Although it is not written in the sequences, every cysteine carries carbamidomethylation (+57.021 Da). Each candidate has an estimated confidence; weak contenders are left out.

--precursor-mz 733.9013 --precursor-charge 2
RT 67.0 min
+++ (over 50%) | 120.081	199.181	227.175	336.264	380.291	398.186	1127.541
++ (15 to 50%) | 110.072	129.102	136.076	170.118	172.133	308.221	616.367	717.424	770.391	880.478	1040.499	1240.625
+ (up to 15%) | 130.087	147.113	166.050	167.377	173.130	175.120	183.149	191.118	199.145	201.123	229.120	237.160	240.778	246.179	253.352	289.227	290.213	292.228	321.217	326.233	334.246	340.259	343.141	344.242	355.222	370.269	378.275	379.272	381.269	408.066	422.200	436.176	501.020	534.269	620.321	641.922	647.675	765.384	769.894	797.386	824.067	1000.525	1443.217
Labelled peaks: 129.102 = y_1-H2O; 130.087 = y_1-NH3; 136.076 = imm. Y; 147.113 = y_1; 173.130 = int LS-CO; 199.181 = a_2; 201.123 = int LS; 227.175 = b_2; 229.120 = int EV; 246.179 = y_2; 340.259 = b_3; 616.367 = y_6; 880.478 = y_8; 1040.499 = y_9; 1127.541 = y_10; 1240.625 = y_11
Likeliest peptide: LLLSCYTGALEVK
Match probability: 99%
Mass error: +2.0 ppm | Bonds covered: 7 of 12 | Source protein: Zinc finger and BTB domain-containing protein 6 (ZBTB6, Q15916) | Protein's organism: Homo sapiens

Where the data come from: Sampled organism(s): Homo sapiens. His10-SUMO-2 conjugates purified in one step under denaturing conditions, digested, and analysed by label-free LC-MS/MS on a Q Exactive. Recorded for this sample: strain: U2OS; treatment: untreated; time: 0 h; extract: His10-SUMO-2 conjugate purification (denaturing). The peptides come from proteins digested with trypsin. Fragmentation by HCD.